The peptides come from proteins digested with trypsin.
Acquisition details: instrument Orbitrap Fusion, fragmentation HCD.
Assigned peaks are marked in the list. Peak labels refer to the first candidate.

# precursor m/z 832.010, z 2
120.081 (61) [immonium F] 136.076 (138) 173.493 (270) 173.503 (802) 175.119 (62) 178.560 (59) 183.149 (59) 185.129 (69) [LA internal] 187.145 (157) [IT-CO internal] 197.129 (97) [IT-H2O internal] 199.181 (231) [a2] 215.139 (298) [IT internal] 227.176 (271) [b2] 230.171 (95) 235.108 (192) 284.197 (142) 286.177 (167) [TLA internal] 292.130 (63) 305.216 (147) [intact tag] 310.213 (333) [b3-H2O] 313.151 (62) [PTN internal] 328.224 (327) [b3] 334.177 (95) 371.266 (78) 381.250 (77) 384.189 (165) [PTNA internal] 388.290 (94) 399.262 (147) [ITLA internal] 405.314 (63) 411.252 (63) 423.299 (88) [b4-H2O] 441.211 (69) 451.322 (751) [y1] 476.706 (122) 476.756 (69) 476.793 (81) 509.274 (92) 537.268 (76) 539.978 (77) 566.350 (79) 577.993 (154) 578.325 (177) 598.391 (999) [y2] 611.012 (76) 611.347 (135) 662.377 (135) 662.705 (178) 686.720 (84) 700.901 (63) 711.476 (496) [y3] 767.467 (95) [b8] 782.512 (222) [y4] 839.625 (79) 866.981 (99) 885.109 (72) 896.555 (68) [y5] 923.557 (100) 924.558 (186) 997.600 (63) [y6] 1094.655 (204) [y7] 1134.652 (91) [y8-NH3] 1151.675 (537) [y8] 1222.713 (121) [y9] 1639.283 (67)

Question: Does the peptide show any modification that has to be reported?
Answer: Modified: yes (a TMTpro tag on K13).

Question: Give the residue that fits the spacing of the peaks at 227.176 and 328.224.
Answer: The spacing of 101.048 matches threonine (T), whose residue mass is 101.048.

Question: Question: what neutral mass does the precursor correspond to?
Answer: Computed: 1662.005 Da. Method: (m/z − 1.00728) × 2.

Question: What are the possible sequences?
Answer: IITLAGPTNAIFK[TMTpro] [0.99]